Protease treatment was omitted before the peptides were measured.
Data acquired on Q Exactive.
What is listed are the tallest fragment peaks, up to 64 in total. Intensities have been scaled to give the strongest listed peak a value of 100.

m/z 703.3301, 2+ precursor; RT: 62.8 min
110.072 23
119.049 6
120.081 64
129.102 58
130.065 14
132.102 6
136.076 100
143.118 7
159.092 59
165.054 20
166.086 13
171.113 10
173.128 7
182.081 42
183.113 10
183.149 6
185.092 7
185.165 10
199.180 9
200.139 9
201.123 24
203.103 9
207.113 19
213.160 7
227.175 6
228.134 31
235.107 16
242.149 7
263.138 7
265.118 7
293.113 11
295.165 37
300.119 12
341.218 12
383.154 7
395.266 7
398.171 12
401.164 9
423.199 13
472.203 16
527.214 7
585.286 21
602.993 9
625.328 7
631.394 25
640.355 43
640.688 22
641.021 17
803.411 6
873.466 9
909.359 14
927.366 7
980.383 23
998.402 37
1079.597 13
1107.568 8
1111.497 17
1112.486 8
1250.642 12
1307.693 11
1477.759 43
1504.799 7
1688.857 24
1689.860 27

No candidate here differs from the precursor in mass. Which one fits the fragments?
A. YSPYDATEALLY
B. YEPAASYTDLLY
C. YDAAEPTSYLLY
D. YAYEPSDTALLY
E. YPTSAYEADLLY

D. Per candidate, the matched b and y ions number 5 for A, 5 for B, 4 for C, 8 for D and 4 for E.

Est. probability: 99%
Identified fragments: 182.081 -> y1 +Y, 295.165 -> y2 +L, 235.107 -> b2 +YA, 398.171 -> b3 +Y, 527.214 -> b4 +E, 927.366 -> b8, 998.402 -> b9 +A, 1111.497 -> b10 +L, 909.359 -> b8-H2O, 207.113 -> a2, 300.119 -> PSD internal, 401.164 -> PSDT internal, 472.203 -> PSDTA internal, 585.286 -> PSDTAL internal, 136.076 -> imm Y